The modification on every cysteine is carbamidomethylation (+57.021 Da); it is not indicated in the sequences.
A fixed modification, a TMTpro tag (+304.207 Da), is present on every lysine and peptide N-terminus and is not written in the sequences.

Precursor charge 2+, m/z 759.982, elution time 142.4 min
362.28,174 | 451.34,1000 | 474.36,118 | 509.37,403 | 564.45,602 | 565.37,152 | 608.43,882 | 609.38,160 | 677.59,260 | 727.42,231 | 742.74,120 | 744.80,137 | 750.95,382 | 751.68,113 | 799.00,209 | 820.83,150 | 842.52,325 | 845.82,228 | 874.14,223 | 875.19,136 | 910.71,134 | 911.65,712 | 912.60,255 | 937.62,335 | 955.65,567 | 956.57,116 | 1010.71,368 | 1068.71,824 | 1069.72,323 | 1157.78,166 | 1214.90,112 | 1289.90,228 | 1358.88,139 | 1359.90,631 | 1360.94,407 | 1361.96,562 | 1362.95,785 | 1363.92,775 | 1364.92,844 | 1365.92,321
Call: GFVFSLIK, secure
Modifications: only the fixed ones
Formula: C62[13C]14H121N11[15N]4O16
Theoretical neutral mass: 1517.9467 Da
Protein's organism: Homo sapiens
Measured neutral mass: 1517.949 Da
Order taken from the database: F4-S5
Peak labels:
362.28,174 b1 | 451.34,1000 y1 | 474.36,118 ? | 509.37,403 b2 | 564.45,602 y2 | 565.37,152 y2 M+1 | 608.43,882 b3 | 609.38,160 b3 M+1 | 677.59,260 y3 | 727.42,231 ? | 742.74,120 ? | 744.80,137 ? | 750.95,382 parent-H2O++ | 751.68,113 ? | 799.00,209 ? | 820.83,150 ? | 842.52,325 b5 | 845.82,228 ? | 874.14,223 ? | 875.19,136 ? | 910.71,134 ? | 911.65,712 y5 | 912.60,255 y5 M+1 | 937.62,335 b6-H2O | 955.65,567 b6 | 956.57,116 b6 M+1 | 1010.71,368 y6 | 1068.71,824 b7 | 1069.72,323 b7 M+1 | 1157.78,166 y7 | 1214.90,112 ? | 1289.90,228 ? | 1358.88,139 ? | 1359.90,631 ? | 1360.94,407 ? | 1361.96,562 ? | 1362.95,785 ? | 1363.92,775 ? | 1364.92,844 ? | 1365.92,321 ?

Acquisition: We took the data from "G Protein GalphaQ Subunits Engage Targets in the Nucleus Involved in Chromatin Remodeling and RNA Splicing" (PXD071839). The sample was obtained from Homo sapiens. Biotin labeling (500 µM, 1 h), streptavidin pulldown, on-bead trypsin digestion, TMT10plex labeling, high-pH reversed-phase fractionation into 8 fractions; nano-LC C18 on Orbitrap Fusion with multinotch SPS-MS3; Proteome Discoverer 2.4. Recorded for this sample: strain: HEK293A; material: cells; extract: streptavidin pulldown of biotinylated proteins; multiplexed conditions: Galphaq(Q209L)-TurboID, Galphaq(wild type)-TurboID, TurboID-CaaX control. Protease: trypsin. MS instrument: Orbitrap Fusion | fragmentation: CID. MS2 resolution: low (0.5 m/z tolerance).